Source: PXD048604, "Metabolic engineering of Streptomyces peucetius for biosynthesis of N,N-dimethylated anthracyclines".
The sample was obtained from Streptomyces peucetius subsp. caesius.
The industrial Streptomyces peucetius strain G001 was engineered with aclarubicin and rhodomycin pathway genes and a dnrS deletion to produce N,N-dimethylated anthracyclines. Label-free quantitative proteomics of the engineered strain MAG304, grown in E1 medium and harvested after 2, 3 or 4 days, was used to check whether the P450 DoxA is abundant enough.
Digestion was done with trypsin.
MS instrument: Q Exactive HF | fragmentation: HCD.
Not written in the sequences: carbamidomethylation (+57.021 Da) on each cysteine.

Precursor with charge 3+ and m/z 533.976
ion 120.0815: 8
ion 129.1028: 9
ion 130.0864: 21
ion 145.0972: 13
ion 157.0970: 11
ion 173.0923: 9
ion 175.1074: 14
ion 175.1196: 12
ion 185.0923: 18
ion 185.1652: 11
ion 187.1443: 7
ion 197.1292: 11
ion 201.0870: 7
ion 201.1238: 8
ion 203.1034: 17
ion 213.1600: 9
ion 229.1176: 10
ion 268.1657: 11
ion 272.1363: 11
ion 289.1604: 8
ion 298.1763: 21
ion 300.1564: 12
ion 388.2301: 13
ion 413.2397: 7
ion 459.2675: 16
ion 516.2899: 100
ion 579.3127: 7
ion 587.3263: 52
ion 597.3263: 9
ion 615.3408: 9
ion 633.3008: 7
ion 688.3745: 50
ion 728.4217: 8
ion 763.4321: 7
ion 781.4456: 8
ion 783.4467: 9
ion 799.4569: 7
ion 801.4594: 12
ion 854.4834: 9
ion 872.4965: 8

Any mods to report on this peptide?
No reportable modification.

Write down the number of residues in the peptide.
16 residues in total.

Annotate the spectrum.
175.1196 [y1], 289.1604 [y2], 388.2301 [y3], 459.2675 [y4], 516.2899 [y5], 587.3263 [y6], 688.3745 [y7], 801.4594 [y8], 872.4965 [y9], 203.1034 [b2], 615.3408 [b6], 728.4217 [b7], 799.4569 [b8], 272.1363 [y2-17], 783.4467 [y8-18], 854.4834 [y9-18], 185.0923 [b2-18], 298.1763 [b3-18], 597.3263 [b6-18], 781.4456 [b8-18], 175.1074 [a2], 145.0972 [int TA-28], 173.0923 [int TA], 185.1652 [int LV-28], 201.0870 [int EA], 201.1238 [int VE-28], 213.1600 [int LV], 229.1176 [int VE], 300.1564 [int VEA], 413.2397 [int LVEA]

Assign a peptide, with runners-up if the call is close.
{"TTLVEALALTAGAVNR": 0.99}